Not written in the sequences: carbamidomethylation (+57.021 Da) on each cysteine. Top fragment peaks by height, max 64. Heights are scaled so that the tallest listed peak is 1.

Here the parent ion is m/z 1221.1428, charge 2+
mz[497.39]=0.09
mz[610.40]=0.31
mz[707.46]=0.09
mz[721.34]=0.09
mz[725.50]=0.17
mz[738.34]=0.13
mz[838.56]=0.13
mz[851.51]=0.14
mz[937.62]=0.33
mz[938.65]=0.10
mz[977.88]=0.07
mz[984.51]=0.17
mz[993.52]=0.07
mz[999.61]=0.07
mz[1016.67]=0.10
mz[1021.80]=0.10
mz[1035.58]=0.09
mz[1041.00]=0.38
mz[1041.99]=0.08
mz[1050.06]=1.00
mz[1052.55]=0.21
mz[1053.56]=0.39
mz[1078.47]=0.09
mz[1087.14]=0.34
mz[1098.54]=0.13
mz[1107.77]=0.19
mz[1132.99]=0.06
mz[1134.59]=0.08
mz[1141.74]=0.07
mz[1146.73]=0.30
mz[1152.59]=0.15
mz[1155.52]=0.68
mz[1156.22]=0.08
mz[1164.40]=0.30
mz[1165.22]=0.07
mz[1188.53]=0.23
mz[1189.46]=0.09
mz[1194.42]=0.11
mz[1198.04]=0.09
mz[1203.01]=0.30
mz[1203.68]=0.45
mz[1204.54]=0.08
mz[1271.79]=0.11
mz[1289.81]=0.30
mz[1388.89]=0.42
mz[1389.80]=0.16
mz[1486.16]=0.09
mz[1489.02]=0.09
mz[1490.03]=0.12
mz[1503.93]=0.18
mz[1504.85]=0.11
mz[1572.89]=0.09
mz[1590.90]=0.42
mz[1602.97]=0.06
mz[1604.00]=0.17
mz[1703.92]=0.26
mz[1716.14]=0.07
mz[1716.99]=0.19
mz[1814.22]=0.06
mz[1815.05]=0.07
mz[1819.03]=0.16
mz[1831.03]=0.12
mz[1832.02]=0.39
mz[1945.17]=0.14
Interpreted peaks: y(4) 497.39 | y(5) 610.40 | y(6) 725.50 | y(7) 838.56 | y(8) 937.62 | y(9) 1052.55 | y(11) 1289.81 | y(12) 1388.89 | y(13) 1503.93 | y(14) 1590.90 | y(15) 1703.92 | y(16) 1819.03 | y(18)++ 1021.80 | y(19)++ 1050.06 | y(20)++ 1107.77 | y(21)++ 1164.40 | b(7) 738.34 | b(8) 851.51 | b(10) 1053.56 | b(11) 1152.59 | b(14) 1504.85 | b(15) 1604.00 | b(16) 1716.99 | b(17) 1832.02 | b(18) 1945.17 | b(20)++ 1087.14 | y(6)-H2O 707.46 | y(11)-H2O 1271.79 | y(14)-H2O 1572.89 | b(7)-NH3 721.34 | b(10)-H2O 1035.58 | b(11)-H2O 1134.59
Candidate: NIDGSK(+8)DISDVTK(+8)DVIDILDHL (99%)
Formula: C92[13C]12H173N23[15N]4O39; Calculated monoisotopic mass: 2440.2668 Da; Mass error: +1.7 ppm; Explained intensity: 61%; Cleavages seen: 17 of 21; Protein: Adenylate kinase (adk, P65201); Neutral mass: 2440.271 Da

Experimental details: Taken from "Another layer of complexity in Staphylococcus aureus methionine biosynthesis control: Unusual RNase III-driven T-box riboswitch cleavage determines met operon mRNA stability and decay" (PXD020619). In terms of species, the sample is from Staphylococcus aureus subsp. aureus str. Newman. Protease for the digest: trypsin. Fragmentation was done with CID. Fragment tolerance: 0.5 m/z.